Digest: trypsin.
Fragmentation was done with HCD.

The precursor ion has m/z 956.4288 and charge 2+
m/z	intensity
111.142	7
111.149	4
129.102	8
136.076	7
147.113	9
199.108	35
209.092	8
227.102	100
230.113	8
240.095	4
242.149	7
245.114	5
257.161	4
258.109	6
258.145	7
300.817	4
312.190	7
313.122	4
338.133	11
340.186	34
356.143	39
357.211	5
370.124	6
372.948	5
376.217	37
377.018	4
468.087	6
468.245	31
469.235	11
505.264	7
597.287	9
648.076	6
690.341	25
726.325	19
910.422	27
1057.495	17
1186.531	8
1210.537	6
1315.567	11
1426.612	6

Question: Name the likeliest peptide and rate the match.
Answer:
  (ac)-SPELQEEFGYNAETQK: 99%

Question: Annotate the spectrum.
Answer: y1-H2O 129.102, Y immonium 136.076, y1 147.113, a2 199.108, b2-H2O 209.092, b2 227.102, int. TQ 230.113, int. QE-H2O 240.095, int. LQ 242.149, y2-H2O 257.161, int. QE 258.109, y2-NH3 258.145, b3-H2O 338.133, int. PEL 340.186, b3 356.143, y3 376.217, int. PELQ 468.245, b4 469.235, y4 505.264, b5 597.287, y6 690.341, b6 726.325, y8 910.422, y9 1057.495, y10 1186.531, y11 1315.567, y12-NH3 1426.612

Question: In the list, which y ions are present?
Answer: y1, y3, y4, y6, y8, y9, y10 and y11.